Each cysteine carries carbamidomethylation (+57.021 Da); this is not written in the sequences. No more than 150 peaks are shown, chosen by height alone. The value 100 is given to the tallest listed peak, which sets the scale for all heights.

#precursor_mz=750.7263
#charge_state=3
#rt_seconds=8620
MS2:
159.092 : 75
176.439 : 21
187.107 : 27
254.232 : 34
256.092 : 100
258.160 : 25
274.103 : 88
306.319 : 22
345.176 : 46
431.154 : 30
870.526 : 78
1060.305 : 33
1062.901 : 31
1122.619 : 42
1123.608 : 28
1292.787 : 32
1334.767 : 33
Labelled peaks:
* 870.526 = y8
* 1122.619 = y10 +DH
* 1334.767 = y12 +LV
* 274.103 = b3 +ASD
* 256.092 = b3-H2O
* 431.154 = WED internal
* 159.092 = imm W
Ranked matches:
* ASDVWEDILVDHPTDLLALK (confidence 0.60)
* something else (confidence 0.40)

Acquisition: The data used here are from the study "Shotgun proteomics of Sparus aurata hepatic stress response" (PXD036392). The specimen is from Sparus aurata. Liver proteins extracted in urea/thiourea/CHAPS, cleaned up, SP3 digestion with Trypsin/LysC; 500 ng peptides on nanoLC (50 cm C18 EASY-Spray) coupled to Q Exactive, positive-mode DDA top-10 HCD, label-free. Experimental condition: material: liver; trial: net handling; time: 45 days. Enzymatic digestion was performed using trypsin. Analysis was carried out on Q Exactive.